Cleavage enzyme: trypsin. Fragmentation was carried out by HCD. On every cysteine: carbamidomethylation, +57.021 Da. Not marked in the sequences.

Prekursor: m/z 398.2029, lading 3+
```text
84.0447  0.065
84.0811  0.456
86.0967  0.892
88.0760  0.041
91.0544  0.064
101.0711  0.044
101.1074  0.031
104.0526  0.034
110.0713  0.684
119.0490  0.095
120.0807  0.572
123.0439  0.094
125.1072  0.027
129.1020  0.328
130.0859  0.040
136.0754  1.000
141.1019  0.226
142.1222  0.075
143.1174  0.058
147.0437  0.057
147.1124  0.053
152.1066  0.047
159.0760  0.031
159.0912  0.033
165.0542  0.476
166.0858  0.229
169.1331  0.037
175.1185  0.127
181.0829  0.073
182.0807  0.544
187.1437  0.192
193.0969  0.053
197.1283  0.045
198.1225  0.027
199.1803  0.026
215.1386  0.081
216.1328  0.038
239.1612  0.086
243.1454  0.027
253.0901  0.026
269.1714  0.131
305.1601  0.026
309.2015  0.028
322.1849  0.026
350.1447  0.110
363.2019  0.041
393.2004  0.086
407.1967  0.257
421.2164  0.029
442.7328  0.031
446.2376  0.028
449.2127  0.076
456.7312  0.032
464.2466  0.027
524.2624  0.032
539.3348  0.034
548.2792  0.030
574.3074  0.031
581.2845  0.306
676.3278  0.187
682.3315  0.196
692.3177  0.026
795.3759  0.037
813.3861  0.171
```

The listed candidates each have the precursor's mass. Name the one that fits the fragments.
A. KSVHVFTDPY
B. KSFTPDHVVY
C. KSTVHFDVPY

B, KSFTPDHVVY. Count the b and y ions that match: 2 for A, 8 for B and 2 for C.

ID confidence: 99%
What each peak is:
84.0811  immonium K-NH3
101.1074  a1
110.0713  immonium H
120.0807  immonium F
136.0754  immonium Y
182.0807  y1
198.1225  b2-H2O
216.1328  b2
253.0901  int. DH
350.1447  int. PDH
363.2019  b3
407.1967  b7++
446.2376  b4-H2O
449.2127  int. PDHV
456.7312  b8++
464.2466  b4
548.2792  int. PDHVV
676.3278  b6
795.3759  b7-H2O
813.3861  b7